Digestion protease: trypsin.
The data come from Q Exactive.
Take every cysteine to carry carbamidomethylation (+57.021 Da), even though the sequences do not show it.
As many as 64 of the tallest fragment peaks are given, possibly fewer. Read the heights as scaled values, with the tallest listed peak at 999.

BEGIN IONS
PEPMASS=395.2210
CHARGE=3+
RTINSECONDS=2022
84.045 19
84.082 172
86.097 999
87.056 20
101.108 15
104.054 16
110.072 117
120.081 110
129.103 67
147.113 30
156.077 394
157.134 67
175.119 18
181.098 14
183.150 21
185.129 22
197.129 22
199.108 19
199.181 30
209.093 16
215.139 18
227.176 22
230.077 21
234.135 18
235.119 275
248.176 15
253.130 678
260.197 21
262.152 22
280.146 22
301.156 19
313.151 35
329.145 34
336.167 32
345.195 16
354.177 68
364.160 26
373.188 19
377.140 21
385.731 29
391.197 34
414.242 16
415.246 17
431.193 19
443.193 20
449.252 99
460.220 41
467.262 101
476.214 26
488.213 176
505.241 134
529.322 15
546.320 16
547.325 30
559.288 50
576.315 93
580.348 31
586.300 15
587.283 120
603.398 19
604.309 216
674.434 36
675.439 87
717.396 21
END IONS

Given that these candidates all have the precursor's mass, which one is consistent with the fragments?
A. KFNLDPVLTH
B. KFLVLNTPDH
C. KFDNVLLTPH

Candidate C: KFDNVLLTPH. Looking at matched b and y ions, we get 1 for A, 1 for B and 10 for C.

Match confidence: confident
Peak identities:
156.08	y(1)
253.13	y(2)
354.18	y(3)
467.26	y(4)
234.14	y(4)^2
580.35	y(5)
391.20	b(3)
505.24	b(4)
604.31	b(5)
717.40	b(6)
235.12	y(2)-18
336.17	y(3)-18
449.25	y(4)-18
373.19	b(3)-18
488.21	b(4)-17
586.30	b(5)-18
587.28	b(5)-17
101.11	a(1)
248.18	a(2)
576.32	a(5)
181.10	int(TP-18)
197.13	int(LT-18)
199.11	int(TP)
199.18	int(LL-28)
215.14	int(LT)
227.18	int(LL)
230.08	int(DN)
329.15	int(DNV)
377.14	int(FDN)
476.21	int(FDNV)
84.08	immonium K-17
86.10	immonium L/I
87.06	immonium N
110.07	immonium H
120.08	immonium F